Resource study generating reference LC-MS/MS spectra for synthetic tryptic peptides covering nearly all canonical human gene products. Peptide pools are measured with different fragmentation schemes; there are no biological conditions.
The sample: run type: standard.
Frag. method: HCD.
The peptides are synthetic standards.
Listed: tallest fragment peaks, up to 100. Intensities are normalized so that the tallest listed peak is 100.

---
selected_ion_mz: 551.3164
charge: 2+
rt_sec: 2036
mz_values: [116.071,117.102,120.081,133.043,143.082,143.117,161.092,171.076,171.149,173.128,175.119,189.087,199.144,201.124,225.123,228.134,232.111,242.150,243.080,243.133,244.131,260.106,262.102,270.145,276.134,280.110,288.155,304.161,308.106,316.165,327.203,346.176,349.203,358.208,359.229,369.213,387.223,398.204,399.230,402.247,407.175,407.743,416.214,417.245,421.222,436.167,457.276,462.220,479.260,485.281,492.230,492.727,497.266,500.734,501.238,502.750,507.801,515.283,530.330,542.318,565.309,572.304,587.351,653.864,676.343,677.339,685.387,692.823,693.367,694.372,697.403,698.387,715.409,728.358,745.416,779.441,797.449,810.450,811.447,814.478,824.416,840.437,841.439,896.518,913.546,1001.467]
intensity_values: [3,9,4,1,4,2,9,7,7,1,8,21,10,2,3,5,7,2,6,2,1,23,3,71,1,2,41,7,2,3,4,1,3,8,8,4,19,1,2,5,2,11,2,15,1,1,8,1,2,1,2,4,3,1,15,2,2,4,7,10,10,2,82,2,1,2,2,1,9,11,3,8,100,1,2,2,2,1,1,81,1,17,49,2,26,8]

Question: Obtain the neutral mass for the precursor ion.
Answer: Computed: 1100.618 Da. Method: (m/z − 1.00728) × 2.

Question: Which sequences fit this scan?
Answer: STVVQGIIER
Confidence: high
Other candidates: nothing close

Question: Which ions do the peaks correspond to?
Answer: a2 at 161.09 | b2-18 at 171.08 | internal-VV-28 at 171.15 | internal-TV-28 at 173.13 | y1 at 175.12 | b2 at 189.09 | internal-VV at 199.14 | internal-TV at 201.12 | internal-IE-18 at 225.12 | internal-VQ at 228.13 | internal-IE at 243.13 | b3-18 at 270.15 | b3 at 288.16 | y2 at 304.16 | internal-VVQ at 327.20 | y6-18(2+) at 349.20 | y6(2+) at 358.21 | a4 at 359.23 | b4-18 at 369.21 | b4 at 387.22 | y3-18 at 399.23 | y7(2+) at 407.74 | y3 at 417.25 | y8(2+) at 457.28 | b5-18 at 497.27 | y9(2+) at 507.80 | b5 at 515.28 | y4 at 530.33 | b6 at 572.30 | y5 at 587.35 | b7 at 685.39 | y6-18 at 697.40 | y6-17 at 698.39 | y6 at 715.41 | y7-17 at 797.45 | y7 at 814.48 | y8-17 at 896.52 | y8 at 913.55
Apparently also in the isolation window: VC[Carbamidomethyl]FQYLNR/2 at m/z 550.27, with b2 at 260.11 | y3 at 402.25 | b3 at 407.18 | y4 at 565.31 | y5 at 693.37 | y6 at 840.44